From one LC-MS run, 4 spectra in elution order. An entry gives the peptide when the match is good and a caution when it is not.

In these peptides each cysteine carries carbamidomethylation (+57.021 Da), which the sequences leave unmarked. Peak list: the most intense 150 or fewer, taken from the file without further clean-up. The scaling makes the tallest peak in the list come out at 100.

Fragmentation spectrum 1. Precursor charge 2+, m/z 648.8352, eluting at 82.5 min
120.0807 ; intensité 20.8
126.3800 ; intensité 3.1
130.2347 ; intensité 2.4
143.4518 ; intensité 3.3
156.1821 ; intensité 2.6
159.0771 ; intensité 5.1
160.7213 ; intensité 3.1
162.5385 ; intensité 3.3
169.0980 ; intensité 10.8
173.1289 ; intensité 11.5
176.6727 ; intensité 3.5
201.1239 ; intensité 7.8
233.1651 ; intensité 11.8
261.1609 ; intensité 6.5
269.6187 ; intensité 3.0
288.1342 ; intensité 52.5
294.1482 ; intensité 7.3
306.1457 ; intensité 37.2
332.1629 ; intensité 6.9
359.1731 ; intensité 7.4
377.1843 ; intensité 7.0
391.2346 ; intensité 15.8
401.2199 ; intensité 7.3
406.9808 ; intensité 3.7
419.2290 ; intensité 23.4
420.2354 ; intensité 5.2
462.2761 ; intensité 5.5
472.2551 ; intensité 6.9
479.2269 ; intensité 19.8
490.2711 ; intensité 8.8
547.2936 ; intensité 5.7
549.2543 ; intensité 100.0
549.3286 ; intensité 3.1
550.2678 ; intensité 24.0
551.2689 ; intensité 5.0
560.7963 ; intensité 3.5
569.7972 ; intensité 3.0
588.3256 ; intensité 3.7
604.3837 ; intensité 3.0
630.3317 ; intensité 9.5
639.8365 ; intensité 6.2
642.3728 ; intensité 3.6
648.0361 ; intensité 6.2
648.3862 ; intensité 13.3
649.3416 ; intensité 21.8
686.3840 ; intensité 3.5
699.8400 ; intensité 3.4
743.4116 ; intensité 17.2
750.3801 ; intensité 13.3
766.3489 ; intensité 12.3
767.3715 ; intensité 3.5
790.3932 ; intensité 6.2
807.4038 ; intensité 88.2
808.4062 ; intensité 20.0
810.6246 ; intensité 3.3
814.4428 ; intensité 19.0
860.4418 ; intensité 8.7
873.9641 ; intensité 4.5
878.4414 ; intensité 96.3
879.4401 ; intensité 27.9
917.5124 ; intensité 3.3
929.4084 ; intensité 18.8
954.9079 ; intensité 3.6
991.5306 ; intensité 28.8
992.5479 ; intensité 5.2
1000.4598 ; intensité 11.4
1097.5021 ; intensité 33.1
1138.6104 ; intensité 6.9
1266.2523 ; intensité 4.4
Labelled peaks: 294.1482 [y2 +M(+15.99)K], 479.2269 [y4 +GQ], 550.2678 [y5 +A], 750.3801 [y7 +TV], 807.4038 [y8 +G], 878.4414 [y9 +A], 991.5306 [y10 +I], 1138.6104 [y11 +F], 569.7972 [y11++], 159.0771 [b2 +AS], 306.1457 [b3 +F], 419.2290 [b4 +I], 490.2711 [b5 +A], 547.2936 [b6 +G], 686.3840 [y7-CH4SO], 743.4116 [y8-CH4SO], 790.3932 [y8-NH3], 814.4428 [y9-CH4SO], 860.4418 [y9-H2O], 560.7963 [y11-H2O++], 288.1342 [b3-H2O], 401.2199 [b4-H2O], 472.2551 [b5-H2O], 630.3317 [b7-H2O], 391.2346 [a4], 639.8365 [precursor-H2O++], 173.1289 [int(TV-CO)], 201.1239 [int(TV)], 233.1651 [int(FI-CO)], 261.1609 [int(FI)], 120.0807 [imm F], 420.2354 [b4 M+1], 551.2689 [y5 M+1], 808.4062 [y8 M+1], 879.4401 [y9 M+1]
Ranking:
  ASFIAGTVAGQM(+15.99)K [0.99]
Modifications: oxidation on M12
Chemical formula: C56H93N15O18S
Calculated mass: 1295.6544 Da
Precursor error: +1.1 ppm
Backbone bonds with an ion: 8 of 12

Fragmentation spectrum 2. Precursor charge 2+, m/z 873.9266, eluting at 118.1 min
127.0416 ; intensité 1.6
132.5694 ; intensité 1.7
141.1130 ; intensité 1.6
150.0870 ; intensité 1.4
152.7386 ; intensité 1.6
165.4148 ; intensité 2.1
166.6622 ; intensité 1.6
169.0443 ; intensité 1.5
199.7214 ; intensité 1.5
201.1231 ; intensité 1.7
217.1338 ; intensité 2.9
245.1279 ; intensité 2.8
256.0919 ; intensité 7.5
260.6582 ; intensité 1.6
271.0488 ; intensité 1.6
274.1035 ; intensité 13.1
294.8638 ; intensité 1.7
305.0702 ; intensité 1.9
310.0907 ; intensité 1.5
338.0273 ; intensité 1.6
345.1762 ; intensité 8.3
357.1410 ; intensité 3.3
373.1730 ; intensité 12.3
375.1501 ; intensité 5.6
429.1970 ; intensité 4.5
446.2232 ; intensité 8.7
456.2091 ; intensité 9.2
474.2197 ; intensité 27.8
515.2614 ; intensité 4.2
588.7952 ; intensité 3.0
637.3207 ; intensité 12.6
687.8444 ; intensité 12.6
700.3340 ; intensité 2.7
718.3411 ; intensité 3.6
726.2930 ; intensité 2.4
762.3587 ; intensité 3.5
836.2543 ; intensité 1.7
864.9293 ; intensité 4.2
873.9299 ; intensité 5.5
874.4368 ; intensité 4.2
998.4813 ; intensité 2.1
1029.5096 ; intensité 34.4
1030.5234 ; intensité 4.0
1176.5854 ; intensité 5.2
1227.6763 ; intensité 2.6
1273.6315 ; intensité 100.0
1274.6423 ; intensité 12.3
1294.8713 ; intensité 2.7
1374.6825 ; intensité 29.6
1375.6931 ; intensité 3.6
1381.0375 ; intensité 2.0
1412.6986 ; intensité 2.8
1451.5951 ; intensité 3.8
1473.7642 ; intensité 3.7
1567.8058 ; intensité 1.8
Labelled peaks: 762.3587 [y6], 1029.5096 [y9 +PGI], 515.2614 [y9++], 1176.5854 [y10 +F], 588.7952 [y10++], 1273.6315 [y11 +P], 637.3207 [y11++], 1374.6825 [y12 +T], 687.8444 [y12++], 1473.7642 [y13 +V], 274.1035 [b3 +GSE], 373.1730 [b4 +V], 474.2197 [b5 +T], 718.3411 [b7 +PF], 256.0919 [b3-H2O], 456.2091 [b5-H2O], 700.3340 [b7-H2O], 345.1762 [a4], 446.2232 [a5], 864.9293 [precursor-H2O++], 873.9299 [precursor++], 201.1231 [int(VT)], 217.1338 [int(PF-CO)], 245.1279 [int(PF)], 874.4368 [precursor++ M+1], 1274.6423 [y11 M+1], 1375.6931 [y12 M+1]
Ranking:
  GSEVTPFPGIEIDEEK [0.90]
Modifications: none
Chemical formula: C77H119N17O29
Calculated mass: 1745.8360 Da
Precursor error: +1.5 ppm
Backbone bonds with an ion: 6 of 15

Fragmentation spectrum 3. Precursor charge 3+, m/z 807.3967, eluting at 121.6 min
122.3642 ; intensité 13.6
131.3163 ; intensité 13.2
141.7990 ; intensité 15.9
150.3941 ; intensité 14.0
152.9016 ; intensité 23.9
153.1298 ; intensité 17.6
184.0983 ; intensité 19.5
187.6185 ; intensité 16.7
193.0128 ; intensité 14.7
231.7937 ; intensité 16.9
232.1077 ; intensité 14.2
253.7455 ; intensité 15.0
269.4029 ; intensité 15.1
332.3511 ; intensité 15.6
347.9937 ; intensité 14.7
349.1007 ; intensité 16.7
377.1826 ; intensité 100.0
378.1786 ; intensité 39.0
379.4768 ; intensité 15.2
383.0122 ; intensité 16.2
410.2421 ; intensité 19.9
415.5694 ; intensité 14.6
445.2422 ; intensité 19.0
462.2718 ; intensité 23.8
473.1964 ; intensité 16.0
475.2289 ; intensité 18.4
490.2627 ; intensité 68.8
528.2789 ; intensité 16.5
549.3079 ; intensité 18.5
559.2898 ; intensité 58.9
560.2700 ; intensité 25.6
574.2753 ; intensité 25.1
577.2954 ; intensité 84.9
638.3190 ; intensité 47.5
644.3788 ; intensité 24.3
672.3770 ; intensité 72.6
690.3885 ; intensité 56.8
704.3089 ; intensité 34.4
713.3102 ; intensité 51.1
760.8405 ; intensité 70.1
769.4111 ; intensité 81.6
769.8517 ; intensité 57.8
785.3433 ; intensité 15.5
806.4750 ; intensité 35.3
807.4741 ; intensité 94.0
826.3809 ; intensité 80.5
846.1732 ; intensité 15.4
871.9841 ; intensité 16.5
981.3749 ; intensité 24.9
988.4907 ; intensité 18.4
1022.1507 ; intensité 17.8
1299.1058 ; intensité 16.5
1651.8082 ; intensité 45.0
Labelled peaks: 769.4111 [y8], 713.3102 [b12++], 769.8517 [b13++ +L], 826.3809 [b14++ +I], 704.3089 [b12-H2O++], 760.8405 [b13-H2O++]
Ranking:
  HAHGDQYK(+100.02)ATDTLIPGPGSLEL [0.40]

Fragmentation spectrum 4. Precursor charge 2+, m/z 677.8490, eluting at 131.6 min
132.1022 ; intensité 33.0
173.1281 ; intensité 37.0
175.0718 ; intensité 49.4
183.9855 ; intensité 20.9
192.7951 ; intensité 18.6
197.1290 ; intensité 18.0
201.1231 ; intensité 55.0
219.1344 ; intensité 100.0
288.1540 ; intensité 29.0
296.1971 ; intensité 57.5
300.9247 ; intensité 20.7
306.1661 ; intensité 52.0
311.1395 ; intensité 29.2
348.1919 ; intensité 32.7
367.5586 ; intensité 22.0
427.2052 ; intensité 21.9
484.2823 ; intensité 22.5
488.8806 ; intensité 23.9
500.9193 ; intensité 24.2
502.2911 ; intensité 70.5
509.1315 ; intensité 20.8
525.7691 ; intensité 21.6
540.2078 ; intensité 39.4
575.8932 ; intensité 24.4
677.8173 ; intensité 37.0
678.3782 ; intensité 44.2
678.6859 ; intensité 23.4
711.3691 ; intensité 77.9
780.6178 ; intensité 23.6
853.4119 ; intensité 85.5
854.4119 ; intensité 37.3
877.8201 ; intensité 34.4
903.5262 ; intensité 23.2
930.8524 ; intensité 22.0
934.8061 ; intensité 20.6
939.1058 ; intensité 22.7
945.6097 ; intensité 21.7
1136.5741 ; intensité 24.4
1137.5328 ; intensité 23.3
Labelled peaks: 132.1022 [y1 +L], 219.1344 [y2 +S], 306.1661 [y3 +S], 502.2911 [y5 +PV], 201.1231 [b2 +IS], 853.4119 [b7], 1136.5741 [b10 +PVS], 288.1540 [y3-H2O], 484.2823 [y5-H2O], 296.1971 [b3-H2O], 173.1281 [a2], 175.0718 [int(SS)], 197.1290 [int(PV)], 311.1395 [int(FY)], 348.1919 [int(SIF)], 540.2078 [int(FYND)], 854.4119 [b7 M+1]
Ranking:
  ISIFYNDPVSSL [0.90]
Modifications: none
Chemical formula: C63H95N13O20
Calculated mass: 1353.6816 Da
Precursor error: +1.3 ppm
Backbone bonds with an ion: 5 of 11

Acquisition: The specimen is from Saccharomyces cerevisiae. The sample: material: mitochondria (mitoplasts); genotype: wild type; extract: anti-succinyllysine enrichment. Proteins were proteolysed with trypsin. Acquired on LTQ Orbitrap Elite with HCD.